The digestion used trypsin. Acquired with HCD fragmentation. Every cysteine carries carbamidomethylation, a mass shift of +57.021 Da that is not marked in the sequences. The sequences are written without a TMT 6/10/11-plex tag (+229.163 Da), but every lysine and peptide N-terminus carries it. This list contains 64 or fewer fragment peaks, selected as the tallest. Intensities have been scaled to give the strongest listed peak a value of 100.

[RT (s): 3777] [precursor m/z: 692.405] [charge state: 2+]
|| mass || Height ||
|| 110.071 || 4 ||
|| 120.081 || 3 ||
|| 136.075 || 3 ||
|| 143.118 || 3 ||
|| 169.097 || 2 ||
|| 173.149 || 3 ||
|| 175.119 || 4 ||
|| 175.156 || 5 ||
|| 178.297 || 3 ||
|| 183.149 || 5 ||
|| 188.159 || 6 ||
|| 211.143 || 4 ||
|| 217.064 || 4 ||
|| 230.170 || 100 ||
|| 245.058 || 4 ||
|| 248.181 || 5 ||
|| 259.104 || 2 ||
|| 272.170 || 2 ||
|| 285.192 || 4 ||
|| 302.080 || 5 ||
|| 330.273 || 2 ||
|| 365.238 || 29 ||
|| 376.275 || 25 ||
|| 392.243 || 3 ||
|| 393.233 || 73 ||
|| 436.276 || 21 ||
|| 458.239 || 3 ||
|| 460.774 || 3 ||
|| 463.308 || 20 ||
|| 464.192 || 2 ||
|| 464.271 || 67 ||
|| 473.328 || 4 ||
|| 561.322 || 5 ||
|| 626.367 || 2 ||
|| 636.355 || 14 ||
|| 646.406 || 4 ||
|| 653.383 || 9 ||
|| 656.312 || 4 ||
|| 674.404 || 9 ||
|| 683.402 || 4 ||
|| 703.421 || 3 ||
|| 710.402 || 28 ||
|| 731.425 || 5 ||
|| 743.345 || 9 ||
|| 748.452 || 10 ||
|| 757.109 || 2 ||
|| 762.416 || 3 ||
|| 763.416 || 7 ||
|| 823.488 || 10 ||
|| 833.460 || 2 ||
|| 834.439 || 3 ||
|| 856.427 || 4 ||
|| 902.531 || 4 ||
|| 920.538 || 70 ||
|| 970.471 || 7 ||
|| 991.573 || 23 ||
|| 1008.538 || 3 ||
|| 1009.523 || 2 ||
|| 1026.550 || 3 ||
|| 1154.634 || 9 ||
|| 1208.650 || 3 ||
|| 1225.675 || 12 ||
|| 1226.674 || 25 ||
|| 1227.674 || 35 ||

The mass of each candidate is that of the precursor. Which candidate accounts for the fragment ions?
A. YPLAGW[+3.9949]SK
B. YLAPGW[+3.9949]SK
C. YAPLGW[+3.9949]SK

Option C: YAPLGW[+3.9949]SK. b and y ions that find a matching peak: 9 for A, 9 for B and 14 for C.

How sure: fairly high
Identified fragments: 136.075 is Y immonium, 169.097 is int(AP), 183.149 is int(PL-CO), 211.143 is int(PL), 230.170 is cleaved tag, 365.238 is a1, 376.275 is y1, 393.233 is b1, 436.276 is a2, 458.239 is int(PLGW[+3.9949]), 460.774 is y6++, 463.308 is y2, 464.271 is b2, 561.322 is b3, 636.355 is y3-NH3, 653.383 is y3, 674.404 is b4, 683.402 is prec-H2O++, 710.402 is y4, 731.425 is b5, 823.488 is y5, 902.531 is y6-H2O, 920.538 is y6, 991.573 is y7, 1008.538 is b7